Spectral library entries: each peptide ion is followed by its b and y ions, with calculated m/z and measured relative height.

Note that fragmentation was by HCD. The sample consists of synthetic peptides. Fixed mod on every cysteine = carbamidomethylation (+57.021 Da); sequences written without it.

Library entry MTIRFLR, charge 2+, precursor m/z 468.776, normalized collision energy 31
175.119, 100 <y1>
233.095, 19 <b2>
288.203, 8 <y2>
352.732, 6 <y5^2>
403.256, 8 <y6^2>
435.271, 22 <y3>
502.281, 11 <b4>
649.349, 12 <b5>
762.433, 27 <b6>
805.504, 4 <y6>

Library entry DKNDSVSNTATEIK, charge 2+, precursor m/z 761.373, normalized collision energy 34
147.113, 86 <y1>
244.129, 92 <b2>
260.197, 100 <y2>
358.172, 57 <b3>
389.239, 28 <y3>
473.199, 54 <b4>
481.215, 9 <b9^2>
490.287, 57 <y4>
516.733, 3 <b10^2>
560.231, 15 <b5>
561.324, 31 <y5>
567.257, 5 <b11^2>
659.299, 20 <b6>
662.372, 26 <y6>
703.860, 20 <y13^2>
746.332, 6 <b7>
776.415, 22 <y7>
860.374, 6 <b8>
863.447, 92 <y8>
961.422, 3 <b9>
962.515, 31 <y9>
1049.547, 40 <y10>
1133.507, 3 <b11>
1164.574, 34 <y11>
1262.550, 6 <b12>
1278.617, 26 <y12>

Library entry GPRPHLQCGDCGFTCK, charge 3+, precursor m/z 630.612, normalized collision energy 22
147.113, 16 <y1>
307.143, 12 <y2>
329.693, 12 <b6^2>
393.722, 100 <b7^2>
408.191, 19 <y3>
473.737, 48 <b8^2>
502.248, 9 <b9^2>
545.294, 37 <b5>
552.699, 21 <y9^2>
555.260, 12 <y4>
559.762, 52 <b10^2>
616.728, 25 <y10^2>
639.777, 24 <b11^2>
658.378, 25 <b6>
673.270, 33 <y11^2>
741.822, 27 <b13^2>
772.312, 32 <y6>
790.326, 17 <y13^2>
792.346, 25 <b14^2>
868.377, 32 <y14^2>
872.361, 16 <b15^2>
944.360, 40 <y8>
1104.391, 40 <y9>

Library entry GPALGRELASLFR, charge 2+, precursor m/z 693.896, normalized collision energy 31
155.081, 21 <b2>
175.119, 100 <y1>
226.119, 41 <b3>
322.187, 10 <y2>
339.203, 10 <b4>
418.237, 6 <y7^2>
435.271, 4 <y3>
476.764, 7 <b10^2>
522.303, 12 <y4>
524.799, 7 <y9^2>
533.306, 7 <b11^2>
552.325, 16 <b6>
581.341, 11 <y10^2>
593.341, 20 <y5>
616.859, 6 <y11^2>
665.385, 13 <y12^2>
681.368, 15 <b7>
706.425, 39 <y6>
794.452, 9 <b8>
835.467, 34 <y7>
865.489, 14 <b9>
952.521, 22 <b10>
1048.590, 5 <y9>
1065.605, 50 <b11>
1212.674, 61 <b12>

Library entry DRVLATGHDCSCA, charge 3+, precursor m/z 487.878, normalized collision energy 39
250.086, 12 <y2>
272.135, 11 <b2>
278.166, 1 <b5^2>
371.204, 20 <b3>
425.730, 36 <b8^2>
483.244, 100 <b9^2>
484.288, 26 <b4>
555.325, 21 <b5>
563.259, 25 <b10^2>
606.775, 6 <b11^2>
656.373, 11 <b6>
713.394, 52 <b7>
850.453, 10 <b8>
965.480, 8 <b9>

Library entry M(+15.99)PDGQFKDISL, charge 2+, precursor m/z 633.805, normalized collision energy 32
132.102, 39 <y1>
219.134, 100 <y2>
245.095, 27 <b2>
360.122, 14 <b3>
417.144, 6 <b4>
468.200, 82 <b8^2>
524.742, 14 <b9^2>
545.202, 10 <b5>
560.288, 26 <y10^2>
568.258, 14 <b10^2>
575.340, 16 <y5>
692.271, 20 <b6>
722.408, 20 <y6>
820.366, 6 <b7>
907.488, 18 <y8>
935.393, 39 <b8>
1022.515, 14 <y9>
1048.477, 27 <b9>
1119.568, 24 <y10>
1135.509, 8 <b10>

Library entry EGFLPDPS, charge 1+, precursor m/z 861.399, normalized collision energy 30
187.071, 9 <b2>
203.103, 100 <y2>
318.130, 10 <y3>
334.140, 44 <b3>
415.182, 45 <y4>
447.224, 4 <b4>
528.266, 6 <y5>

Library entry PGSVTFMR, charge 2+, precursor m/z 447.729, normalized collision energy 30
155.081, 21 <b2>
175.119, 9 <y1>
242.114, 15 <b3>
306.159, 2 <y2>
341.182, 2 <b4>
453.228, 8 <y3>
554.276, 31 <y4>
653.344, 13 <y5>
740.376, 38 <y6>
797.397, 100 <y7>

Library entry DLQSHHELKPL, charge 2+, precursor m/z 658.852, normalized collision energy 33
229.118, 3 <b2>
229.155, 100 <y2>
357.177, 2 <b3>
357.250, 5 <y3>
424.188, 2 <b7^2>
444.209, 1 <b4>
480.730, 2 <b8^2>
544.778, 10 <b9^2>
581.268, 5 <b5>
593.304, 6 <b10^2>
601.338, 2 <y10^2>
718.327, 8 <b6>
736.435, 3 <y6>
847.369, 19 <b7>
960.453, 18 <b8>
1088.548, 19 <b9>

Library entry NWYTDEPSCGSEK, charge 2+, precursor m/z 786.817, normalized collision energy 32
147.113, 12 <y1>
276.155, 3 <y2>
301.130, 45 <b2>
363.187, 5 <y3>
420.209, 12 <y4>
464.193, 28 <b3>
565.241, 1 <b4>
580.240, 16 <y5>
667.272, 10 <y6>
764.324, 100 <y7>
893.367, 22 <y8>
1008.394, 25 <y9>
1109.442, 55 <y10>
1272.505, 53 <y11>

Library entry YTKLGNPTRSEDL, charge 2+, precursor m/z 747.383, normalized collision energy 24
132.102, 2 <y1>
247.129, 5 <y2>
265.118, 14 <b2>
393.213, 22 <b3>
463.203, 5 <y4>
506.297, 48 <b4>
516.285, 5 <b9^2>
559.801, 2 <b10^2>
563.319, 12 <b5>
615.328, 100 <y11^2>
619.305, 4 <y5>
624.323, 34 <b11^2>
665.852, 28 <y12^2>
677.362, 34 <b6>
681.836, 83 <b12^2>
720.352, 2 <y6>
774.414, 2 <b7>
817.405, 65 <y7>
931.448, 20 <y8>
988.469, 85 <y9>
1031.563, 5 <b9>
1101.553, 48 <y10>
1229.648, 11 <y11>
1247.638, 2 <b11>